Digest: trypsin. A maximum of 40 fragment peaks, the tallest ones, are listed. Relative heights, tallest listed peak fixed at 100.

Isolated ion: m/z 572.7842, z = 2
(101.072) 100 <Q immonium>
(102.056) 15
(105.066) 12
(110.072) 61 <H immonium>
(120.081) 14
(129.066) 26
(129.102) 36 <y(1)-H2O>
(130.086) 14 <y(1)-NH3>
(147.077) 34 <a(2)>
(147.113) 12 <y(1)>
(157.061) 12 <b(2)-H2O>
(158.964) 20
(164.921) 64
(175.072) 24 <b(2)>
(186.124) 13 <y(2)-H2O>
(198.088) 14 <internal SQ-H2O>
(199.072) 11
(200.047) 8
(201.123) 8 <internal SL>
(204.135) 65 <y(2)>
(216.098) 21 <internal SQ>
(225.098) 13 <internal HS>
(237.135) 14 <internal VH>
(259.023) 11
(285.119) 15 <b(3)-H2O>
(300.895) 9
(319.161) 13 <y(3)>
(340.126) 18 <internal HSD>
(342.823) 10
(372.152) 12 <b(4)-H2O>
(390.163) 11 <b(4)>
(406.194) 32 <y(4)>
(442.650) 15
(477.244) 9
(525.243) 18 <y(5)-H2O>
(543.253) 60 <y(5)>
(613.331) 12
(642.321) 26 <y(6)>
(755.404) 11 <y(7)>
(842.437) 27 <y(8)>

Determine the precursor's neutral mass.
A neutral mass of 1143.554 Da follows from (m/z − 1.00728) × 2.

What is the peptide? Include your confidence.
SSQSLVHSDGK [99%]

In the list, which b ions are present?
b2 and b4.

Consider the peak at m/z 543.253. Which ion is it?
The peak at m/z 543.253 is assigned to y(5), which represents the last 5 residues (HSDGK), charge 1+.